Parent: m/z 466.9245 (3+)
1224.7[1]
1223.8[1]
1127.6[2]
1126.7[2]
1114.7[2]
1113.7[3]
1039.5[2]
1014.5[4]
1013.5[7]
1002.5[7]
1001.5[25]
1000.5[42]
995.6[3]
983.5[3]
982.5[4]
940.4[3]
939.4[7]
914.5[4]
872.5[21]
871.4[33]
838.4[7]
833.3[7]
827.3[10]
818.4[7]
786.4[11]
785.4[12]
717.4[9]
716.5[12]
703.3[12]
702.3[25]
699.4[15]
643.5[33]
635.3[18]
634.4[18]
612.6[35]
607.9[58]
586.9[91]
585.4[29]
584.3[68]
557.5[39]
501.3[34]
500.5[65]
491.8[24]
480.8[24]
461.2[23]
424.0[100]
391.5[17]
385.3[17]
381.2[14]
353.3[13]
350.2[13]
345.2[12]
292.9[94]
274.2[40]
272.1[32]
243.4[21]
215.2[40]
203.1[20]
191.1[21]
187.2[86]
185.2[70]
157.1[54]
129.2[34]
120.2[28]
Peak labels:
* 584.3 = y5
* 699.4 = y6 +D
* 350.2 = y6^2+
* 272.1 = y7^3+ +D
* 871.4 = y8 +G
* 1000.5 = y9 +E
* 500.5 = y9^2+
* 1113.7 = y10 +I
* 557.5 = y10^2+
* 607.9 = y11^2+ +T
* 643.5 = y12^2+ +A
* 185.2 = b2 +LA
* 129.2 = y1-H2O
* 982.5 = y9-H2O
* 491.8 = y9-H2O^2+
* 634.4 = y12-H2O^2+
* 381.2 = b4-H2O
* 157.1 = a2
* 292.9 = y5^2+ or b6^2+
* 461.2 = precursor-H2O^3+
* 872.5 = y8 isotope
* 1001.5 = y9 isotope
* 1114.7 = y10 isotope
Interpretation: LATIEGDDPALRK (prob. 99%)
Elemental formula: C60H103N17O21; Monoisotopic mass: 1397.7514 Da; Protein match: PH and SEC7 domain-containing protein 2 (Psd2, Q6P1I6); Protein's organism: Mus musculus; Residues whose order the peaks leave open: P9-K13

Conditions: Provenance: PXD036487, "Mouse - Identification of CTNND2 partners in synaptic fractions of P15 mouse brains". Sample species: Mus musculus. Experimental condition: strain: Swiss; material: brain synaptic membrane fraction; time: postnatal day 15. The proteins had been digested by trypsin. How were the spectra acquired? On Orbitrap Fusion, using HCD. Fragment masses are of low resolution, good to about 0.5 m/z.